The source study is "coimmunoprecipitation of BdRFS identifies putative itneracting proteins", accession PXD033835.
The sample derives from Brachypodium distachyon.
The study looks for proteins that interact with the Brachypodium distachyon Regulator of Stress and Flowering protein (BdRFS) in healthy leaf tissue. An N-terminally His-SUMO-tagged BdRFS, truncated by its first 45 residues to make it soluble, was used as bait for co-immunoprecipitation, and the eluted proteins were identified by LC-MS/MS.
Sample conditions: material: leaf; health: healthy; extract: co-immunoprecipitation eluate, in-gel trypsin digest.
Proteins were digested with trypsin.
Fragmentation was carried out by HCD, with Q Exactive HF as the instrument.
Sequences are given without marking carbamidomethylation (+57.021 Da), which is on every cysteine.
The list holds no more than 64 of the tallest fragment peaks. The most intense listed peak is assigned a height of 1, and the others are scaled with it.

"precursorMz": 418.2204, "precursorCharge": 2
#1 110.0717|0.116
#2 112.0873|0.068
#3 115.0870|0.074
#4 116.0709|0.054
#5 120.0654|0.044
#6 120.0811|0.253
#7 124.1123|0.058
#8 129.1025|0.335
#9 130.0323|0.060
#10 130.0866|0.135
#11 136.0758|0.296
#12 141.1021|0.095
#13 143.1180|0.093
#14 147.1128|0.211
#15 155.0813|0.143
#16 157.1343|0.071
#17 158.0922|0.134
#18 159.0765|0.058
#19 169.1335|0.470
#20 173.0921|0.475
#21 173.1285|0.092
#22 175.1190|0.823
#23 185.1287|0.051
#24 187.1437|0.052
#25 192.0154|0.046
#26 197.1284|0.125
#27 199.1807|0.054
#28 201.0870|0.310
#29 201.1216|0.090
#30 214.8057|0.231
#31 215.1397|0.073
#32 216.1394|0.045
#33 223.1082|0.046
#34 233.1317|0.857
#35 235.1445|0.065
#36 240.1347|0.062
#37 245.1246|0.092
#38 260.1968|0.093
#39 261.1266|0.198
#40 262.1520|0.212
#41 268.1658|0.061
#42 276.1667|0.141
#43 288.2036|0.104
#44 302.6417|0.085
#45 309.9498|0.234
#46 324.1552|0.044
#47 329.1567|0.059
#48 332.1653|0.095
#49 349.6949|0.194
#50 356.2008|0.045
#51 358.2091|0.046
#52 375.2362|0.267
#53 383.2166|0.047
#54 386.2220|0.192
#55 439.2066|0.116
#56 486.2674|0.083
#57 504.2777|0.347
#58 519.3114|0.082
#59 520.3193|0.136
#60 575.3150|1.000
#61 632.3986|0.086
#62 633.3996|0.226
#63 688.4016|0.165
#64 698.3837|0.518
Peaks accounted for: 112.0873 R-17 immonium | 158.0922 y1-17 | 175.1190 y1 | 197.1284 b2-64 | 233.1317 a2 | 245.1246 y2-17 | 261.1266 b2 | 262.1520 y2 | 268.1658 b3-64 | 332.1653 b3 | 358.2091 y3-17 | 375.2362 y3 | 386.2220 precursor-64^2+ | 486.2674 y4-18 | 504.2777 y4 | 575.3150 y5 | 688.4016 y6
Match: M(ox)LAELSR
Certainty: 99%
Mods: oxidation on M1 | Theoretical neutral mass: 834.4269 Da | Explained intensity: 42% | Backbone bonds with an ion: 6 of 6 | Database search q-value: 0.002 | Protein match: T-complex protein 1 subunit delta (LOC100840540, I1HZW0) | Precursor neutral mass: 834.426 Da | Order taken from the database: none